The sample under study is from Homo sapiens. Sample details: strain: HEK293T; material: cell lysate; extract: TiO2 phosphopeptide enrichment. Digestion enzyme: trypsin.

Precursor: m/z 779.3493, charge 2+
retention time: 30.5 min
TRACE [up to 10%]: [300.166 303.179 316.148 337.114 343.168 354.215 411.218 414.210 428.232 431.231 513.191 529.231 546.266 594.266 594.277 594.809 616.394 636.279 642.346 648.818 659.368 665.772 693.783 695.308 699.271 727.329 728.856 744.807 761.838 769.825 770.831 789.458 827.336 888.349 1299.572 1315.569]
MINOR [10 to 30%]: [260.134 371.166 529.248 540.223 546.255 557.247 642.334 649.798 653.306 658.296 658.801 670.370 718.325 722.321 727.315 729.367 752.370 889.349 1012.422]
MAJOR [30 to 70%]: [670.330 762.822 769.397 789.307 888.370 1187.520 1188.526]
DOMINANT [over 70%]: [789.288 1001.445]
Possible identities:
1) NQQWLVY[+79.9663]DQQR (confident, 99%)
Modified residues: phosphorylation on Y7
Molecular formula: C65H97N20O23P
Theoretical neutral mass: 1556.6773 Da
Precursor error: +4.3 ppm
Intensity explained: 63%
Bond coverage: 9 of 10
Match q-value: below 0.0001
Protein match: Centrosomal protein of 55 kDa (CEP55, Q53EZ4)
Species: Homo sapiens
Observed mass: 1556.684 Da
Residues the ladder does not order: Q10-R11
Labelled peaks:
- y2, 303.179
- a3, 343.168
- b3, 371.166
- y3-NH3, 414.210
- y3, 431.231
- y4-NH3, 529.231
- a4, 529.248
- b4-NH3, 540.223
- y4, 546.266
- b4, 557.247
- y8²⁺, 594.266
- a5, 642.334
- b5-NH3, 653.306
- y9²⁺, 658.296
- y9²⁺ 13C, 658.801
- b5, 670.330
- y10²⁺, 722.321
- b6-NH3, 752.370
- b6, 769.397
- p-NH3²⁺, 770.831
- y5, 789.288
- y6, 888.370
- y7, 1001.445
- b7, 1012.422
- y8, 1187.520
- y8 13C, 1188.526
- y9, 1315.569